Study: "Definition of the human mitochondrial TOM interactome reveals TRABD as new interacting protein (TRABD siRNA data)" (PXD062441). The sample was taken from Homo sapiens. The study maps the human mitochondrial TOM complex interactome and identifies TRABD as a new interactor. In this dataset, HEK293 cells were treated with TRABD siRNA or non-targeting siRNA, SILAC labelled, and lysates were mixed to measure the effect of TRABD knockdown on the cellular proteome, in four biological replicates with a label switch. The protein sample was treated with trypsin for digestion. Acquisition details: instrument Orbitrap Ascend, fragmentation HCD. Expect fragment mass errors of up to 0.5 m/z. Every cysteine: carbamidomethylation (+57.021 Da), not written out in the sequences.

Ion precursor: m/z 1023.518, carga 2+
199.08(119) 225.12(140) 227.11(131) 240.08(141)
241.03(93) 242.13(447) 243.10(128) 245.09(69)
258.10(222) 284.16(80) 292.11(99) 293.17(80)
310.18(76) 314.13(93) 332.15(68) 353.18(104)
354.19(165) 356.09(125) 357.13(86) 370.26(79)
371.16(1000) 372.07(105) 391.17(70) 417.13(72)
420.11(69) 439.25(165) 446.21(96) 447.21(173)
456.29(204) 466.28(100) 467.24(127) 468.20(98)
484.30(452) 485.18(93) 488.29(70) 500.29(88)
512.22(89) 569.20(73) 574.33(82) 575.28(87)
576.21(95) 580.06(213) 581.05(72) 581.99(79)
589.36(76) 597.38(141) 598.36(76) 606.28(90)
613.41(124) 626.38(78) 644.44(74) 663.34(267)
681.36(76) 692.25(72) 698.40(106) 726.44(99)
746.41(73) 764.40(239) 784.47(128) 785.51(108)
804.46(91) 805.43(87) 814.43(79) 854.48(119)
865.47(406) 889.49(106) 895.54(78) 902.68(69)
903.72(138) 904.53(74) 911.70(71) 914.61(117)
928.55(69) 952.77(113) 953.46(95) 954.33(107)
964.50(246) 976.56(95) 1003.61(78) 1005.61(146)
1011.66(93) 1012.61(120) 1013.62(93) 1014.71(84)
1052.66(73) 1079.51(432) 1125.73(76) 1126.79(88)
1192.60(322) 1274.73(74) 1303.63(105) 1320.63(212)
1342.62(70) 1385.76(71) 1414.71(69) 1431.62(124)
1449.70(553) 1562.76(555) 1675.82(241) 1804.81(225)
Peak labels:
284.16: y_2 +EK[Label:13C(6)15N(2)]
447.21: y_3 +Y
576.21: y_4 +E
663.34: y_5 +S
764.40: y_6 +T
865.47: y_7 +T
964.50: y_8 +V
1079.51: y_9 +D
1192.60: y_10 +L
1320.63: y_11 +Q
1449.70: y_12 +E
1562.76: y_13 +I
1675.82: y_14 +I
1804.81: y_15 +E
242.13: b_2 +IQ
371.16: b_3 +E
484.30: b_4 +I
597.38: b_5 +I
726.44: b_6 +E
854.48: b_7 +Q
746.41: y_6-H2O
1303.63: y_11-NH3
225.12: b_2-NH3
353.18: b_3-H2O
354.19: b_3-NH3
466.28: b_4-H2O
467.24: b_4-NH3
456.29: a_4
698.40: a_6
372.07: b_3 iso1
485.18: b_4 iso1
Leading candidate: IQEIIEQLDVTTSEYEK[Label:13C(6)15N(2)]
Confidence: almost certain
Monoisotopic mass: 2045.0296 Da; Protein match: 60 kDa heat shock protein, mitochondrial (HSPD1, P10809)